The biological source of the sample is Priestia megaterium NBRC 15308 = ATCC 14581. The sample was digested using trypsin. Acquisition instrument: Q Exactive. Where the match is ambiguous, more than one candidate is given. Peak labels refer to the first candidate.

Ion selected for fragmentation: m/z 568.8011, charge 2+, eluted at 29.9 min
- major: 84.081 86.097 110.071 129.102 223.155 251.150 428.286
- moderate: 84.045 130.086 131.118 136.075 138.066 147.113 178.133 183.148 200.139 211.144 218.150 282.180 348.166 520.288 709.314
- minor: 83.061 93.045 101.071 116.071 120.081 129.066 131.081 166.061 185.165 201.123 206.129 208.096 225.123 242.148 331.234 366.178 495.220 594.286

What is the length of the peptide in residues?
It contains 10 residues.

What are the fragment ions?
{"y1+ +K": 147.113, "y2+ +A": 218.150, "y3+ +L": 331.234, "y4+ +P": 428.286, "b2+ +HL": 251.150, "b3+ +D": 366.178, "b4+ +E": 495.220, "b5+ +V": 594.286, "b6+ +D": 709.314, "y1-H2O+": 129.102, "y1-NH3+": 130.086, "y2-H2O+": 200.139, "y2-NH3+": 201.123, "b3-H2O+": 348.166, "a2+": 223.155, "internal PL-CO": 183.148, "internal PL": 211.144, "internal PLA": 282.180, "immonium E-H2O": 84.045, "immonium K-NH3": 84.081, "immonium L/I": 86.097, "immonium H": 110.071}

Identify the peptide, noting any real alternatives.
HLDEVDPLAK
How sure: almost certain

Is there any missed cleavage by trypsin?
None.

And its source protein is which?
Shikimate dehydrogenase (NADP(+)) (aroE, A0A0B6AE40), residues 72 to 81.

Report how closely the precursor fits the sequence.
Against the calculated m/z of 568.8009, the error is +0.3 ppm.

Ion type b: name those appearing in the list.
b2, b3, b4, b5 and b6.